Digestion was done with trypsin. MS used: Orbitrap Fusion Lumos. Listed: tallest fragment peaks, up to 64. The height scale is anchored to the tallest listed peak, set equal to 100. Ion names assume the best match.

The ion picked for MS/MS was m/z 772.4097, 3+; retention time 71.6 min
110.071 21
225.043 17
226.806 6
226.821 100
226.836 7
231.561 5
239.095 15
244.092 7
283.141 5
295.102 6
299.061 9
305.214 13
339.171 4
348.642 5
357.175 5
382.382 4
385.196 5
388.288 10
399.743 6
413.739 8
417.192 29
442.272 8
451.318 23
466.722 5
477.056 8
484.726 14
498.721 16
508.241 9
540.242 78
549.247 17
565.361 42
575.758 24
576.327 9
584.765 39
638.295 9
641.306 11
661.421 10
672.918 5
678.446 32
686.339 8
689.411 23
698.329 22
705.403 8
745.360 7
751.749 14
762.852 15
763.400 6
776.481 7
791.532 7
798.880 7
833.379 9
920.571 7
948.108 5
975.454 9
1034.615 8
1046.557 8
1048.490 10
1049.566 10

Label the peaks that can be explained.
110.071 is Imm-H; 244.092 is NE internal; 305.214 is tag ion; 357.175 is INE internal; 417.192 is b4++; 442.272 is b1; 451.318 is y1; 498.721 is b5++; 540.242 is b6-H2O++; 549.247 is b6++; 565.361 is y2; 575.758 is b7-H2O++; 584.765 is b7++; 641.306 is b8++; 661.421 is y3-NH3; 678.446 is y3; 686.339 is b3; 698.329 is b9++; 762.852 is b10++; 791.532 is y4; 833.379 is b4; 920.571 is y5; 1034.615 is y6

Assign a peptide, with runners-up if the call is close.
[TMTpro]-HEDM[Oxidation]YTAINELINK[TMTpro] (confidence 99%)

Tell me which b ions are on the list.
b1, b3, b4, b5, b6, b7, b8, b9 and b10.

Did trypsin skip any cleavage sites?
No, none.